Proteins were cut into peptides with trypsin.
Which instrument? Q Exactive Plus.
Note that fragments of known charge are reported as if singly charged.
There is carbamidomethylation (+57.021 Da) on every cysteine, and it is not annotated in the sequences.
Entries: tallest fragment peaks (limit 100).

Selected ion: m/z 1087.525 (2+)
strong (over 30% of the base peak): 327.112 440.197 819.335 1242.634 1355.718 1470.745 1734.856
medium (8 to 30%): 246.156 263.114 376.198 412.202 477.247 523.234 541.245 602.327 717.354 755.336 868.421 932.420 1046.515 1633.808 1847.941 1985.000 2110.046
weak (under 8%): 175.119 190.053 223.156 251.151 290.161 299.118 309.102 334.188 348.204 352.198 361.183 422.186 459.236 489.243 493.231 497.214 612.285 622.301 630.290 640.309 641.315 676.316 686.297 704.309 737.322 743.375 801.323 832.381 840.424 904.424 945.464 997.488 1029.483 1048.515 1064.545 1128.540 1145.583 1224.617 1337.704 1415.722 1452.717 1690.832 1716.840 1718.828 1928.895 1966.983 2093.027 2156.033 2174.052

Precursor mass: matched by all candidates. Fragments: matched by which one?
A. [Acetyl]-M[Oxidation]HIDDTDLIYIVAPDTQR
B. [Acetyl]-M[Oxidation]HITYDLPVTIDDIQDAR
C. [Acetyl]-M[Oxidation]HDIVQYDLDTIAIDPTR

Result: B, [Acetyl]-M[Oxidation]HITYDLPVTIDDIQDAR. b and y ions matched: 7 for A, 26 for B and 5 for C.

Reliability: near certain
Labelled peaks:
1242.634 → y11
1734.856 → y15
327.112 → b2
1355.718 → y12
440.197 → b3
819.335 → b6
1470.745 → y13
1633.808 → y14
246.156 → y2
412.202 → a3
755.336 → b6-CH4SO
602.327 → y5
717.354 → y6
263.114 → b2-CH4SO
541.245 → b4
1847.941 → y16
932.420 → b7
523.234 → b4-H2O
376.198 → b3-CH4SO
1985.000 → y17
868.421 → b7-CH4SO
1046.515 → y9
477.247 → b4-CH4SO
2174.052 → prec
832.381 → y7
686.297 → b5-H2O
251.151 → internal-HI
223.156 → internal-HI-CO
1145.583 → y10
945.464 → y8
904.424 → a7
1224.617 → y11-H2O
1716.840 → y15-H2O
175.119 → y1
489.243 → y4
352.198 → internal-HIT
704.309 → b5
361.183 → y3
1128.540 → b9
1966.983 → y17-H2O
1337.704 → y12-H2O
299.118 → a2
190.053 → b1
641.315 → internal-PVTIDD
801.323 → b6-H2O
1064.545 → b9-CH4SO
493.231 → internal-ITYD
1928.895 → b16
334.188 → internal-HIT-H2O
640.309 → b5-CH4SO
422.186 → b3-H2O
309.102 → b2-H2O
676.316 → a5